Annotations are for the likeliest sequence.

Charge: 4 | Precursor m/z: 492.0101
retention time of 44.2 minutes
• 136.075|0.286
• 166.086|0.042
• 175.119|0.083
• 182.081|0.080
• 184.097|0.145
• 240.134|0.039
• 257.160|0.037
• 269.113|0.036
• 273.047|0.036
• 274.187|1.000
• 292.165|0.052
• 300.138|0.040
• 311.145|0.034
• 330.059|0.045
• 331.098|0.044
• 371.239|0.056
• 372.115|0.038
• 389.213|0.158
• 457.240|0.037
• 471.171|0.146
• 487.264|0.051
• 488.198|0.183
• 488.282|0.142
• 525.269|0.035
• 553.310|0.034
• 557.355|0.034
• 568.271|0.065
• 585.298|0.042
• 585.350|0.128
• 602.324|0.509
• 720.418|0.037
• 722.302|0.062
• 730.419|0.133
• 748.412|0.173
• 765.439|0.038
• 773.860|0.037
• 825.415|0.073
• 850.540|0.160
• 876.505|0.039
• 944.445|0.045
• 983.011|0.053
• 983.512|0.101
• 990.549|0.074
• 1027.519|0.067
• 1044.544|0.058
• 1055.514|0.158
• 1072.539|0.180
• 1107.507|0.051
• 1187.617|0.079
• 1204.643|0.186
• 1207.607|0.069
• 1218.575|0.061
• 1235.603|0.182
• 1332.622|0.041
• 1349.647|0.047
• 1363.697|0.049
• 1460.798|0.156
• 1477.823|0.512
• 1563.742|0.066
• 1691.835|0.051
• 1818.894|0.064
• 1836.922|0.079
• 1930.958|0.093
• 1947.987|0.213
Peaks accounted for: 136.075 (imm(Y)), 175.119 (y1), 240.134 (b2-H2O), 257.160 (y2-NH3), 274.187 (y2), 292.165 (internal YK), 389.213 (y3), 457.240 (internal KNVD), 471.171 (b4-NH3), 488.198 (b4), 488.282 (y4), 585.298 (y5-NH3), 602.324 (y5), 730.419 (y6), 983.011 (parent++), 983.512 (parent++ isotope), 1044.544 (a9), 1055.514 (b9-NH3), 1072.539 (b9), 1207.607 (a10), 1218.575 (b10-NH3), 1235.603 (b10), 1363.697 (b11), 1460.798 (y12-NH3), 1477.823 (y12), 1691.835 (b14), 1818.894 (y15-H2O), 1836.922 (y15)
Likeliest peptide: KEDDFRAPLYKNVDVR (secure, 99%)
Chemical formula: C87H137N25O27
Theoretical neutral mass: 1964.0116 Da
Mass error: -0.1 ppm
Intensity explained: 65%
Bond coverage: 9 of 15
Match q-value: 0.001
Protein: Palmitoyltransferase ZDHHC8 (ZDHHC8, Q9ULC8)
Protein's organism: Homo sapiens
Order taken from the database: E2-D4, F5-L9

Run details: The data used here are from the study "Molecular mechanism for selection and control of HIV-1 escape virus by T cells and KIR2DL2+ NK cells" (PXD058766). Species listed for the study: Homo sapiens and Human immunodeficiency virus 1. Sample details: strain: CD4.221-C*12:02; material: B lymphoblastoid cells; treatment: HIV-1 NL4-3 infection; genotype: virus wild type; time: 3 days post infection; extract: HLA class I peptides (W6/32 immunoprecipitation); fraction: odd fraction pool. Measurement was carried out with no protease digestion. The instrument used was Q Exactive HF.